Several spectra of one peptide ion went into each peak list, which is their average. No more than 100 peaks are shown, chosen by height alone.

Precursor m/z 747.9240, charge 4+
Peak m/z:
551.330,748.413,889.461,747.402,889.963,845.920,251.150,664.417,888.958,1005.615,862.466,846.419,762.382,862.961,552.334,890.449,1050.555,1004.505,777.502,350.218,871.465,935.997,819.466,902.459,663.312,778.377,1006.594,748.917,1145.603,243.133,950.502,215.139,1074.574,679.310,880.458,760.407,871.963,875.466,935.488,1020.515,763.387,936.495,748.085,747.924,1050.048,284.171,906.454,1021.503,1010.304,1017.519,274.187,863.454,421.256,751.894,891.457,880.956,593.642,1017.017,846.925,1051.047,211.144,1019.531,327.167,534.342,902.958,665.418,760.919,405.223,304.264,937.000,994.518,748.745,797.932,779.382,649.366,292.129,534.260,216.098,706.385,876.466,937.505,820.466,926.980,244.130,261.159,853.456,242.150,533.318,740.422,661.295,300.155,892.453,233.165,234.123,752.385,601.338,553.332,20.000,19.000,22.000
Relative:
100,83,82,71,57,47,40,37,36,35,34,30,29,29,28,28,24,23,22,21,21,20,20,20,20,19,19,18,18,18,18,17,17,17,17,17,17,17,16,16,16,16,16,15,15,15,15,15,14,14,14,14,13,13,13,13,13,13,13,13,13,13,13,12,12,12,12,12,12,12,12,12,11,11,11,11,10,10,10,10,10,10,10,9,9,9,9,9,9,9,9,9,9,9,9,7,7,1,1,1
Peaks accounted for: {"284.171": "y2", "551.330": "y5", "664.417": "y6", "777.502": "y7", "1005.615": "y9", "251.150": "b2", "350.218": "b3", "421.256": "b4", "534.342": "b5", "649.366": "b6", "706.385": "b7", "819.466": "b8", "950.502": "b9", "760.407": "b15++", "862.466": "b17++", "935.997": "b18++", "1050.048": "b20++", "751.894": "b15-NH3++", "853.456": "b17-H2O++", "926.980": "b18-H2O++", "747.924": "parent++++", "292.129": "int(SGF)", "300.155": "int(ALD)", "405.223": "int(PGLH)", "552.334": "y5 M+1", "553.332": "y5 M+2", "665.418": "y6 M+1", "752.385": "b15-NH3++ M+1", "760.919": "b15++ M+1", "820.466": "b8 M+1", "862.961": "b17++ M+1", "863.454": "b17++ M+2", "936.495": "b18++ M+1", "937.000": "b18++ M+2", "937.505": "b18++ M+3", "1050.555": "b20++ M+1", "1051.047": "b20++ M+2"}
First choice: LHVALDGIMKPVTSGFGFIDLIIPGLHK (confidence 0.99)
Mods: none | Elemental formula: C141H226N34O35S | Calculated mass: 2987.6671 Da | Matched intensity: 38% | Bonds covered: 17 of 27 | Protein: Sugar phosphatase YbiV (ybiV, P75792) | Residues: 165-192 | Taxon: Escherichia coli | Residues whose order the peaks leave open: L1-H2, K10-G15, F16-G17, P24-L26, H27-K28

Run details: Sample source (organism): Escherichia coli. Acquired with HCD fragmentation.